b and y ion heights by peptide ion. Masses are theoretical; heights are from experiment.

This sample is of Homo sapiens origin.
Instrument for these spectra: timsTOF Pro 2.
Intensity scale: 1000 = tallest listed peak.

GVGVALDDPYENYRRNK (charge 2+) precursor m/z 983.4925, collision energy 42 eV
BEGIN PEAKS
  417.257: 773 y3
  497.308: 807 b6
  727.362: 1000 b8
  987.478: 177 b10
  1354.650: 471 y10
END PEAKS

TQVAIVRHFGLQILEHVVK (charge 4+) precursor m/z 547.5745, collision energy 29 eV
BEGIN PEAKS
  329.182: 168 b3
  345.250: 468 y3
  400.219: 400 b4
  482.309: 320 y4
  483.293: 512 y8++
  555.314: 340 b10++
  611.351: 560 y5
  611.856: 480 b11++
  612.372: 264 b6
  641.880: 268 y11++
  675.886: 1000 b12++
  710.409: 372 y12++
  724.435: 600 y6
  732.428: 428 b13++
  837.519: 92 y7
  894.536: 196 y15++
  930.054: 512 y16++
  965.578: 156 y8
END PEAKS

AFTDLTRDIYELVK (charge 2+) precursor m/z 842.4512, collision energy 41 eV
BEGIN PEAKS
  359.265: 938 y3
  435.187: 693 b4
  488.308: 614 y4
  649.319: 649 b6
  651.371: 167 y5
  764.455: 1000 y6
  805.420: 623 b7
  920.447: 746 b8
  1033.531: 456 b9
  1035.583: 623 y8
  1196.595: 833 b10
  1325.637: 886 b11
  1438.721: 360 b12
END PEAKS

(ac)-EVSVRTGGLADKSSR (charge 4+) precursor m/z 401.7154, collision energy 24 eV
BEGIN PEAKS
  332.175: 484 y6++
  417.227: 1000 y8++
  574.313: 938 y11++
  667.363: 542 y13++
  941.505: 182 b9
END PEAKS

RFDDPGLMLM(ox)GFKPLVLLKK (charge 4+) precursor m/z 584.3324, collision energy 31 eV
BEGIN PEAKS
  275.208: 320 y2
  304.177: 152 b2
  344.656: 350 b6++
  388.292: 161 y3
  401.198: 289 b7++
  405.794: 296 y7++
  419.204: 261 b3
  466.718: 202 b8++
  501.376: 159 y4
  534.231: 904 b4
  571.887: 472 y10++
  600.444: 128 y5
  631.283: 235 b5
  645.404: 628 y11++
  688.305: 1000 b6
  701.946: 768 y12++
  713.528: 250 y6
  767.467: 896 y13++
  801.389: 287 b7
  810.581: 480 y7
  824.009: 439 y14++
  852.519: 309 y15++
  917.473: 61 b16++
  932.429: 341 b8
  938.676: 291 y8
  1045.514: 130 b9
  1085.745: 104 y9
  1142.766: 365 y10
  1192.549: 91 b10
  1249.570: 24 b11
END PEAKS

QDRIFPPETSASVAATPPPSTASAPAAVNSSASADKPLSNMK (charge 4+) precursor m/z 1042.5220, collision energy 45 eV
BEGIN PEAKS
  621.809: 610 b11++
  660.346: 465 b5
  750.378: 1000 b14++
  757.399: 436 b6
  785.897: 407 b15++
  836.420: 715 b16++
  854.452: 372 b7
  884.947: 854 b17++
  933.473: 372 b18++
  983.495: 302 b8
  1003.524: 419 y9
  1200.097: 419 y25++
  1242.611: 523 b11
  1248.624: 582 y26++
  1248.625: 430 y12
  1335.657: 366 y13
  1370.185: 297 y29++
  1671.834: 442 b16
END PEAKS

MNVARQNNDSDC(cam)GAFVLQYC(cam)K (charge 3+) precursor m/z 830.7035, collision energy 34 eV
BEGIN PEAKS
  307.143: 777 y2
  345.159: 689 b3
  416.196: 838 b4
  470.207: 493 y3
  479.247: 757 y7++
  543.276: 838 y9++
  565.754: 561 b10++
  598.265: 622 y4
  623.267: 709 b11++
  623.291: 615 y10++
  680.805: 446 y11++
  700.356: 432 b6
  703.283: 729 b12++
  711.349: 979 y5
  731.794: 541 b13++
  767.312: 683 b14++
  810.418: 608 y6
  814.399: 135 b7
  840.846: 216 b15++
  890.380: 358 b16++
  957.486: 757 y7
  1010.952: 338 b18++
  1028.523: 372 y8
  1043.469: 61 b9
  1073.476: 588 y18++
  1085.545: 567 y9
  1092.484: 602 b19++
  1123.010: 1000 y19++
  1130.501: 358 b10
  1180.031: 399 y20++
  1245.528: 500 b11
  1360.602: 324 y11
END PEAKS

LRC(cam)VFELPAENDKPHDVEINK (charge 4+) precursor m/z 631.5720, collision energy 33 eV
BEGIN PEAKS
  261.156: 79 y2
  270.192: 131 b2
  338.684: 73 b5++
  374.240: 63 y3
  403.205: 143 b6++
  427.722: 119 y7++
  430.223: 103 b3
  459.747: 146 b7++
  476.248: 122 y8++
  503.282: 230 y4
  508.273: 138 b8++
  529.292: 170 b4
  540.296: 130 y9++
  543.792: 114 b9++
  597.809: 140 y10++
  602.351: 117 y5
  654.831: 22 y11++
  676.360: 196 b5
  717.378: 140 y6
  719.352: 252 y12++
  754.871: 187 y13++
  803.397: 423 y14++
  805.403: 1000 b6
  854.437: 91 y7
  859.939: 82 y15++
  918.487: 577 b7
  924.460: 115 y16++
  951.489: 163 y8
  1079.584: 11 y9
  1086.576: 74 b9
  1194.611: 149 y10
  1308.654: 12 y11
  1508.734: 63 y13
END PEAKS

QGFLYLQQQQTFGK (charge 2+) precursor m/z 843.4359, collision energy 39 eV
BEGIN PEAKS
  446.240: 824 b4
  609.303: 454 b5
  708.367: 437 y6
  722.387: 647 b6
  836.426: 639 y7
  850.446: 597 b7
  1077.569: 1000 y9
  1240.632: 471 y10
END PEAKS

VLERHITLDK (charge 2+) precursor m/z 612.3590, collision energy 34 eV
BEGIN PEAKS
  262.140: 592 y2
  375.224: 92 y3
  476.271: 800 y4
  498.303: 967 b4
  589.356: 525 y5
  635.362: 1000 b5
  748.446: 792 b6
  849.494: 708 b7
  882.516: 900 y7
  962.578: 625 b8
  1011.558: 267 y8
  1077.605: 500 b9
  1124.642: 558 y9
END PEAKS

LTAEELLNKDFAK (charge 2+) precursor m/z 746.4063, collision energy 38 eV
BEGIN PEAKS
  215.139: 739 b2
  365.218: 510 y3
  480.245: 1000 y4
  544.261: 621 b5
  608.340: 627 y5
  657.345: 614 b6
  722.383: 758 y6
  770.429: 65 b7
  835.467: 471 y7
  884.472: 373 b8
  948.551: 458 y8
  1077.594: 726 y9
  1127.594: 497 b10
  1206.636: 333 y10
  1274.663: 248 b11
  1277.674: 346 y11
  1345.700: 333 b12
END PEAKS